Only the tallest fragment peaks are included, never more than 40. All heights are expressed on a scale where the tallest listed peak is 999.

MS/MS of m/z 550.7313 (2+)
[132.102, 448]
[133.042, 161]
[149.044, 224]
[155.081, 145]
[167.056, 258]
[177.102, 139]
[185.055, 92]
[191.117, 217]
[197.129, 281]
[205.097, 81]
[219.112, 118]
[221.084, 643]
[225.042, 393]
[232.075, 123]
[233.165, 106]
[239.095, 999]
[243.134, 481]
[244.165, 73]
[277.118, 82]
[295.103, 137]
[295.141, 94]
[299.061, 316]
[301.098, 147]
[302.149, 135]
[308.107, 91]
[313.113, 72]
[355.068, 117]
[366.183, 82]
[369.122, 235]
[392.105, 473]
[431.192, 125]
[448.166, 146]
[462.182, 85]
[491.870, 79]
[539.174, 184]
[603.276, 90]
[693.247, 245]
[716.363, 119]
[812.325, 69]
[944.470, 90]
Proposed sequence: C(+57.02)AC(+57.02)FPGFEL
Confidence: secure, 98%
Modified residues: carbamidomethylation on C1 and carbamidomethylation on C3; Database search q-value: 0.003; Protein: Fibulin-2 (Fbln2, P37889); Protein's organism: Mus musculus; Precursor neutral mass: 1099.448 Da; Cleavage: one end was not made by the enzyme; Order not shown by the fragments: C1-A2, P5-G6, F7-E8
Assignments: 132.102: y1+, 232.075: b2+, 392.105: b3+, 539.174: b4+, 693.247: b6+, 243.134: y2-H2O+, 133.042: a1+, 302.149: internal FPG, 431.192: internal PGFE, 462.182: internal C(+57.02)FPG

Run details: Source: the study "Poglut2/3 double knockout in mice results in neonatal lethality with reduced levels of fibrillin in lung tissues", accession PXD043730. Sample species: Mus musculus. Enzyme: trypsin. For these measurements the instrument was Q Exactive and fragmentation was done by HCD.